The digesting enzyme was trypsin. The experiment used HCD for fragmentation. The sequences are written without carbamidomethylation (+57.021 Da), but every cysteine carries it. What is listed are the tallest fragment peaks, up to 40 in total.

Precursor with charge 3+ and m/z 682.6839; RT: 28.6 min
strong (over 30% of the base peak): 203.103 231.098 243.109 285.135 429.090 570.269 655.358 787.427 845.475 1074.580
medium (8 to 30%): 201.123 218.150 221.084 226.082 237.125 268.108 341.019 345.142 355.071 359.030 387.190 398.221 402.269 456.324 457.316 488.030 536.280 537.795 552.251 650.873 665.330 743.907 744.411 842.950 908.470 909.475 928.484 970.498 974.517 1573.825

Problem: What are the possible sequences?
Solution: TENQSGELLTQAEKDALAK
Posterior probability: 99%

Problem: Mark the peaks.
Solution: 218.15 -> y2 | 402.27 -> y4 | 845.48 -> y8 | 1074.58 -> y10 | 537.80 -> y10++ | 650.87 -> y12++ | 743.91 -> y14++ | 1573.83 -> y15 | 787.43 -> y15++ | 908.47 -> y17++ | 231.10 -> b2 | 345.14 -> b3 | 201.12 -> y2-NH3 | 842.95 -> y16-NH3++ | 203.10 -> a2 | 243.11 -> int. NQ | 387.19 -> int. SGEL | 744.41 -> y14++ isotope

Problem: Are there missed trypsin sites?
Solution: The number of missed sites is 1: after K14.

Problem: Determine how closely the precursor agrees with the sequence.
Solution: Computed m/z 682.6832, giving +1.1 ppm error.